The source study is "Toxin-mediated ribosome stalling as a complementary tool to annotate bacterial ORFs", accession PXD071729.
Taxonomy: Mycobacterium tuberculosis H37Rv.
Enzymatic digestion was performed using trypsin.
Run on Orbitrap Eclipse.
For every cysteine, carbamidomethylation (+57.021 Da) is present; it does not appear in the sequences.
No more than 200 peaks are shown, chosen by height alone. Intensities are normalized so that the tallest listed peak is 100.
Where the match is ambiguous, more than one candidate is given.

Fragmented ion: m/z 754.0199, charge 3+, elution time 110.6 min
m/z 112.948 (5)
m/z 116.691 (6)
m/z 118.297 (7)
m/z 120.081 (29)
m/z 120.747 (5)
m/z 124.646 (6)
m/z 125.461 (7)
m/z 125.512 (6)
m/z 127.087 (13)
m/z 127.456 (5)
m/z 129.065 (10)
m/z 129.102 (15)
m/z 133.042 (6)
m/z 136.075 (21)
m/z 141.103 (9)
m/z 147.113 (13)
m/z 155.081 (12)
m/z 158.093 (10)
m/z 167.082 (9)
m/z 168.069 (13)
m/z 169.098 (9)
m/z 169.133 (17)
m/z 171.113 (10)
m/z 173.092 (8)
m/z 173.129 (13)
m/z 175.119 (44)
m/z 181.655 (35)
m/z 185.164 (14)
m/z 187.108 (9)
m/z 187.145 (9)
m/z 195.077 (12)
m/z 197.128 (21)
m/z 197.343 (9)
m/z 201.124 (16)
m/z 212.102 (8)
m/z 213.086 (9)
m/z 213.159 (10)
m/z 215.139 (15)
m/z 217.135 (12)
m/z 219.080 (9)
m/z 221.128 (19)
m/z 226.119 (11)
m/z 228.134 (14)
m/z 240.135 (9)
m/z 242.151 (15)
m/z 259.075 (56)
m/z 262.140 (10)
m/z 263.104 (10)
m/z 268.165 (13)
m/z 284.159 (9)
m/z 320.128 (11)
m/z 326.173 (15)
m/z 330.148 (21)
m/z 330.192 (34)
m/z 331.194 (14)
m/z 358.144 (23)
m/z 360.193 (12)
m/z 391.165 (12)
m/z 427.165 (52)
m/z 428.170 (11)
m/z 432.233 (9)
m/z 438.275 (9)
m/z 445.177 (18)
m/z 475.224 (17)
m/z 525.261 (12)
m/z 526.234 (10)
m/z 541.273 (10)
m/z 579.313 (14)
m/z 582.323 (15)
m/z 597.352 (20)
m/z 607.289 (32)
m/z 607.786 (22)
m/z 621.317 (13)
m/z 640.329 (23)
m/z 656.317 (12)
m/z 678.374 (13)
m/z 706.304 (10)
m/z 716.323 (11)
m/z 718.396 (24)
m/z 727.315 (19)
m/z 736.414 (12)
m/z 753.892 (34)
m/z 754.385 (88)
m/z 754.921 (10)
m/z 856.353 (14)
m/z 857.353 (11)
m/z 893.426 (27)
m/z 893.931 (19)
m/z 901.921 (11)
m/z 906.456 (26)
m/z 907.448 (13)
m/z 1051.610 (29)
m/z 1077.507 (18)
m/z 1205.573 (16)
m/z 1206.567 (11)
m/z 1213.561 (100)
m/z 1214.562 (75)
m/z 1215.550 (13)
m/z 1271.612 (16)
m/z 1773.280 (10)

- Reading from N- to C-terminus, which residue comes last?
  Arginine (R).

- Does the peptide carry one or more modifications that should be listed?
  Yes, report cyclisation to pyroglutamate on the N-terminus, oxidation on M2 and oxidation on M9.

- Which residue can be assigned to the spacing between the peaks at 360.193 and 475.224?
  A gap of 115.031 fits aspartate (D), residue mass 115.027.

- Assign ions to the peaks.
  y10+ 1213.56; y10+ 13C 1214.56; b2+ 259.08; b4-H2O+ 427.17; y1+ 175.12; y10++ 607.29; F immonium 120.08; b16++ 893.43; b3+ 358.14; y10++ 13C 607.79; a3+ 330.15; b16++ 13C 893.93; y6+ 727.32; b4+ 445.18; y4+ 475.22; y7+ 856.35; internal ATAM[+15.9949] 391.17; y3+ 360.19; b2-CH4SO+ 195.08; internal TAM[+15.9949] 320.13; b4-H2O+ 13C 428.17; b7+ 716.32; y7+ 13C 857.35; y1-NH3+ 158.09; b5-H2O+ 526.23

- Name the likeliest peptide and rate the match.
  {"[-17.0265]-QM[+15.9949]VSVATAM[+15.9949]IPFLEHDDANR": "confident"}